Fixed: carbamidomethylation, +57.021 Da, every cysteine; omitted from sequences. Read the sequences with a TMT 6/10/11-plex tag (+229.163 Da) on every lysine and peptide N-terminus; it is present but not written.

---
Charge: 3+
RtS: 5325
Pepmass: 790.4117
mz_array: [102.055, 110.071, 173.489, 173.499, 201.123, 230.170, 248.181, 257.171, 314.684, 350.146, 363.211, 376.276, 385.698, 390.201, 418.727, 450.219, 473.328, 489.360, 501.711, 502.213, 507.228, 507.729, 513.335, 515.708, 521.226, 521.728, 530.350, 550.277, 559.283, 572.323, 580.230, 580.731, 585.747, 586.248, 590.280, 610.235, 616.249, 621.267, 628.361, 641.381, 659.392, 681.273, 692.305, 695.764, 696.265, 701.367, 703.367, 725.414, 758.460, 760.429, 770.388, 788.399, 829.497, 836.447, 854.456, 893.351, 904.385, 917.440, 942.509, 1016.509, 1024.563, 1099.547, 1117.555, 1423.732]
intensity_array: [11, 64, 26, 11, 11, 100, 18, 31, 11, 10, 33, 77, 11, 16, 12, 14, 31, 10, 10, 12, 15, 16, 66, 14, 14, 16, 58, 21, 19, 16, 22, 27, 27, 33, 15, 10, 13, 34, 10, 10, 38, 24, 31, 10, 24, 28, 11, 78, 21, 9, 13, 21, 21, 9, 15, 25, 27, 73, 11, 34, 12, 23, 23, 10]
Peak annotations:
376.276,y1 +K
513.335,y2 +H
257.171,y2^2
628.361,y3 +D
314.684,y3^2
725.414,y4 +P
363.211,y4^2
854.456,y5 +E
1024.563,y7 +GL
572.323,b4
701.367,b5 +E
788.399,b6 +S
917.440,b7 +E
1016.509,b8 +V
1117.555,b9 +T
836.447,y5-H2O
418.727,y5-H2O^2
770.388,b6-H2O
1099.547,b9-H2O
201.123,int VT
350.146,int PDH
102.055,E immonium
110.071,H immonium
230.170,cleaved tag
Candidate: VGGEESEVTVEGLEPDHK
Estimated probability: 99%
Calculated mass: 2368.2164 Da; Intensity explained: 50%; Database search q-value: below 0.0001; Neutral mass: 2368.213 Da; Order not fixed by the main ion series: V1-E4, V10-E11, G12-L13

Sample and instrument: Source organism: Sus scrofa domesticus. The sample: strain: Large White; material: myocardial tissue. The digest was prepared with trypsin. Instrument: Orbitrap Fusion, HCD.